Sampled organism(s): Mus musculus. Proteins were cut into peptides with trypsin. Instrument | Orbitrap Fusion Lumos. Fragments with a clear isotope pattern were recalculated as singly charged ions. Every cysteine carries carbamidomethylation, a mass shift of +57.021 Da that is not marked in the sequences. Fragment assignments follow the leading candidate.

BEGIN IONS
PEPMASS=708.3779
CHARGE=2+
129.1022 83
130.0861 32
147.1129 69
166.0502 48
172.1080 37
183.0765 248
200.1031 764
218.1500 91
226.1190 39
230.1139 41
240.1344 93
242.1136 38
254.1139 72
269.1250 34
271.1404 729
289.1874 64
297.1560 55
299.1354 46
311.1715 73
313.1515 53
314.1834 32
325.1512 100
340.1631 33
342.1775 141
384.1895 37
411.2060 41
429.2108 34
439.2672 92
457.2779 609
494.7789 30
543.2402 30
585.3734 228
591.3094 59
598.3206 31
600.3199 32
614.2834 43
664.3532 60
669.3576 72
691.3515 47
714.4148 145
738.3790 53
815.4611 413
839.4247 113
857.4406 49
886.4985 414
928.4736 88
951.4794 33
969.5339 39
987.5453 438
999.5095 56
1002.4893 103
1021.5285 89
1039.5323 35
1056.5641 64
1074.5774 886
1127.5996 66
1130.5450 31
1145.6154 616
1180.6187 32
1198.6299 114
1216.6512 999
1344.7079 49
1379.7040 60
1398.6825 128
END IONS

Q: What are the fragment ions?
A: 147.1129 is y(1) +K | 218.1500 is y(2) +A | 289.1874 is y(3) +A | 457.2779 is y(5) +PA | 585.3734 is y(6) +K | 714.4148 is y(7) +E | 815.4611 is y(8) +T | 886.4985 is y(9) +A | 987.5453 is y(10) +T | 1074.5774 is y(11) +S | 1145.6154 is y(12) +A | 1216.6512 is y(13) +A | 1344.7079 is y(14) +Q | 200.1031 is b(2) +AQ | 271.1404 is b(3) +A | 342.1775 is b(4) +A | 429.2108 is b(5) +S | 129.1022 is y(1)-H2O | 130.0861 is y(1)-NH3 | 969.5339 is y(10)-H2O | 1056.5641 is y(11)-H2O | 1127.5996 is y(12)-H2O | 600.3199 is y(13)-NH3 2+ | 664.3532 is y(14)-NH3 2+ | 183.0765 is b(2)-NH3 | 254.1139 is b(3)-NH3 | 325.1512 is b(4)-NH3 | 172.1080 is a(2) | 314.1834 is a(4) | 230.1139 is int. AAS | 240.1344 is int. PAA | 311.1715 is int. PAAA

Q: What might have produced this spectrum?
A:
1) AQAASTATEKPAAAK (99%)

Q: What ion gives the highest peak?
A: The identity of the m/z 1216.6512 peak is y(13): the last 13 residues (AASTATEKPAAAK), charge 1+.

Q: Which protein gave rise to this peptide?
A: Histone H1.1 (H1-1, P43275), residues 8 to 22.

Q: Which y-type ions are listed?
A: y1, y2, y3, y5, y6, y7, y8, y9, y10, y11, y12, y13 and y14.

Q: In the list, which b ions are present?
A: b2, b3, b4 and b5.